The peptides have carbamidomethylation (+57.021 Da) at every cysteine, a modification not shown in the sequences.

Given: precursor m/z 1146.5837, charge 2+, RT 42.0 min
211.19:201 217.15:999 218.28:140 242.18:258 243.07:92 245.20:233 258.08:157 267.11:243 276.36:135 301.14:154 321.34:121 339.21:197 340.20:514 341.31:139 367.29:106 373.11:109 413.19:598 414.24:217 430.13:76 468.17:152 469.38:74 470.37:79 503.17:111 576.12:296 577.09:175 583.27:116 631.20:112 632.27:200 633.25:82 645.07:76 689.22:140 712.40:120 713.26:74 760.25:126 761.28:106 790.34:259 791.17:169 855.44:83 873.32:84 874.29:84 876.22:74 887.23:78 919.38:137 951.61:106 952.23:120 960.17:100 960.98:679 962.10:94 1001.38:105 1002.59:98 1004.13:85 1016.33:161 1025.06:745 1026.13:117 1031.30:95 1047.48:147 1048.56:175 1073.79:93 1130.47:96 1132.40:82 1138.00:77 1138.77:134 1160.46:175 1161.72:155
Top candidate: MIKPIEYEQLQETLYHEK
Certainty: confident
Other possibilities: none
Modifications: none; Formula: C104H162N24O32S; Precursor error: +0.9 ppm; Explained intensity: 38%; Cleavages seen: 14 of 17; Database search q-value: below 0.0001; Species: Bacillus subtilis
Fragment ions:
217.15 a2
245.20 b2
258.08 y2-H2O
276.36 y2
373.11 b3
413.19 y3
414.24 y3 isotope
470.37 b4
576.12 y4
583.27 b5
645.07 y10 2+
689.22 y5
712.40 b6
790.34 y6
791.17 y6 isotope
855.44 y13 2+
919.38 y7
1047.48 y8
1132.40 b9
1160.46 y9

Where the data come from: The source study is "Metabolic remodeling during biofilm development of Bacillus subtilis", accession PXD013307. Sample from Bacillus subtilis subsp. subtilis NCIB 3610 = ATCC 6051 = DSM 10. The sample: strain: NCIB 3610; material: pellicle biofilm cells; time: 28 h. Proteins were digested with trypsin. The experiment used HCD for fragmentation. Fragment m/z values are accurate only to about 0.5.